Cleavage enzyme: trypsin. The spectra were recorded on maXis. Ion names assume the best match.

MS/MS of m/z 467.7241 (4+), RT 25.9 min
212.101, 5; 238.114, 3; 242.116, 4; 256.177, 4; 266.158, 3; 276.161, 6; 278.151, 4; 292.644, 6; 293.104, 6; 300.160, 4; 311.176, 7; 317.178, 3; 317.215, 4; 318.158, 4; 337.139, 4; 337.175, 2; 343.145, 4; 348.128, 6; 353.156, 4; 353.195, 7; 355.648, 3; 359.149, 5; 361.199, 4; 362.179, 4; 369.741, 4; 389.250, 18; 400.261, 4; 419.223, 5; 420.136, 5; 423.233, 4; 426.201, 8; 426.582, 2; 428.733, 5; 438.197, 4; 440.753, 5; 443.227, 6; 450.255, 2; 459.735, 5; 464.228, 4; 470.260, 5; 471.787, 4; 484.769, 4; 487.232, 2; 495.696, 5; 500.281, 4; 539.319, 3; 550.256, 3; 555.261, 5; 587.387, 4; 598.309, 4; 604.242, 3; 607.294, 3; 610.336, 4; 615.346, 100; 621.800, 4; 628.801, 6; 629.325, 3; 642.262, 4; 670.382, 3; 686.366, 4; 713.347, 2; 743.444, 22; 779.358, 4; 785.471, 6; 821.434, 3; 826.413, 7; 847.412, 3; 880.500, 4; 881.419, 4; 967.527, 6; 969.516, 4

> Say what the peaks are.
389.25 is y3; 615.35 is y5; 743.44 is y6; 880.50 is y7; 440.75 is y7++; 967.53 is y8; 628.80 is y10++; 779.36 is y12++; 212.10 is b2; 311.18 is b3; 426.20 is b4; 500.28 is y4-H2O; 598.31 is y5-NH3; 713.35 is y11-NH3++; 353.20 is internal-SHK

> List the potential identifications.
PNVDWC[+57.0215]ESHKPETIR
Reliability: near certain, 99%
Lower-ranked matches: none

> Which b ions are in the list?
b2, b3 and b4.

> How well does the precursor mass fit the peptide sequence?
Computed m/z 467.7243, giving -0.5 ppm error.